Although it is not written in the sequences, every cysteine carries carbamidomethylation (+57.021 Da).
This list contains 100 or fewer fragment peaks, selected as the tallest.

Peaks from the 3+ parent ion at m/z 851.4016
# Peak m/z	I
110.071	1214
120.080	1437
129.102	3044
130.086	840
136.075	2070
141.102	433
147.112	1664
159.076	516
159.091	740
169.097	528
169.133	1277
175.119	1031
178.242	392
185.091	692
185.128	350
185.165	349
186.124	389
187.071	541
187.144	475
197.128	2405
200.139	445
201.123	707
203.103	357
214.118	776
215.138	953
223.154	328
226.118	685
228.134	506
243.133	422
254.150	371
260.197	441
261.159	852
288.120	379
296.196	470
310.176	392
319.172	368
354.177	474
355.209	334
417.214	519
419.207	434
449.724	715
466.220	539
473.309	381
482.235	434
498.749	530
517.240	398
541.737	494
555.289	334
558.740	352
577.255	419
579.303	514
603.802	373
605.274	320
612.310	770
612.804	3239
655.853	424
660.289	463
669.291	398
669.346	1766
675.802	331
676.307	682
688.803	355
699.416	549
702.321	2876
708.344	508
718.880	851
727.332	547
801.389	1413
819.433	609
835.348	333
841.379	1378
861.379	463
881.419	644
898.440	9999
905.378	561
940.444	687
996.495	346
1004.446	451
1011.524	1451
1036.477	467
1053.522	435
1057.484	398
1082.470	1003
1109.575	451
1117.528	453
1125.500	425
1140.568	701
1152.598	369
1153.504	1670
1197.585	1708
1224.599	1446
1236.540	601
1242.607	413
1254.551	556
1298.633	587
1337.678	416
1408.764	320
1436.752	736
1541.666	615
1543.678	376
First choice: WAAHIEYN[-17.0265]GGATTGELPVGYYGSR (confidence 0.70) or something unlisted (confidence 0.30)
Annotation:
- imm(H), 110.071
- imm(Y), 136.075
- internal TG, 159.076
- imm(W), 159.091
- internal PV-CO, 169.133
- y_1, 175.119
- internal TT-H2O, 185.091
- internal GE, 187.071
- internal PV, 197.128
- internal TT, 203.103
- internal IE-CO, 215.138
- internal IE, 243.133
- internal PVG, 254.150
- internal TGE, 288.120
- y_3, 319.172
- internal PVGY, 417.214
- y_8^2+, 449.724
- b_4, 466.220
- y_4, 482.235
- b_10^2+, 541.737
- b_11^2+, 577.255
- b_5, 579.303
- y_6, 702.321
- b_6, 708.344
- y_7, 801.389
- y_8-NH3, 881.419
- y_8, 898.440
- y_9, 1011.524
- b_10, 1082.470
- y_10, 1140.568
- b_11, 1153.504
- y_11, 1197.585
- b_12-H2O, 1236.540
- b_12, 1254.551
- y_12, 1298.633
- b_15, 1541.666

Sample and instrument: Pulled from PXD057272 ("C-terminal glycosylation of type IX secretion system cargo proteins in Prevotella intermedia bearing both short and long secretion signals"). Source organism: Prevotella intermedia ATCC 25611 = DSM 20706. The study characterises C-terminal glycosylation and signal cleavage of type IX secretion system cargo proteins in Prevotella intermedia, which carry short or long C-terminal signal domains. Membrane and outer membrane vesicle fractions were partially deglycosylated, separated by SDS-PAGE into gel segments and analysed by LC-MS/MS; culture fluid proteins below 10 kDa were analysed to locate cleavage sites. Recorded for this sample: strain: ATCC 25611; medium: brain-heart infusion and tryptic soy broth with hemin, vitamin K and cysteine; time: 24 h growth. The peptides result from digestion with trypsin. The mass spectrometer used for acquisition was Orbitrap Fusion Lumos.